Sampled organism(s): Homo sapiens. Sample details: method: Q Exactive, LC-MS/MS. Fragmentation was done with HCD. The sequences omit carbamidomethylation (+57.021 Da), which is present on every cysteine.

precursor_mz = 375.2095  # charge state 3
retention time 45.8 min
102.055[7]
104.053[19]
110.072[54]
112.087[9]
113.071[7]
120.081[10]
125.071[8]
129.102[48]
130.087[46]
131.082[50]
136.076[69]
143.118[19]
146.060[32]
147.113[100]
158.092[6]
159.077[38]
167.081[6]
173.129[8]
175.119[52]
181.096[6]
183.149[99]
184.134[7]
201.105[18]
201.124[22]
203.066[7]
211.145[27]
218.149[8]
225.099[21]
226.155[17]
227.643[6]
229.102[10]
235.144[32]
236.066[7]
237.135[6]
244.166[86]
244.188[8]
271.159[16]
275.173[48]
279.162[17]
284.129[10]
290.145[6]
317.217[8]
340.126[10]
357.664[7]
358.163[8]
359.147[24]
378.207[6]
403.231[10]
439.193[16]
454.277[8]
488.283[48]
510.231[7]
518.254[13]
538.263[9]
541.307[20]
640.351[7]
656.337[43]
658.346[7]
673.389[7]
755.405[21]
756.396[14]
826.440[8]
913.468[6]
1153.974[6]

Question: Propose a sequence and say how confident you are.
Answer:
- PLSAVDSHVAK: 99%

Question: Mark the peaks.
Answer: 110.072: Imm-H, 129.102: y1-H2O, 130.087: y1-NH3, 147.113: y1, 183.149: a2, 201.124: y2-NH3, 211.145: b2, 218.149: y2, 227.643: y4^2, 271.159: y5^2, 317.217: y3, 340.126: int DSH, 378.207: y7^2, 439.193: int VDSH, 454.277: y4, 541.307: y5, 656.337: y6, 755.405: y7, 826.440: y8, 913.468: y9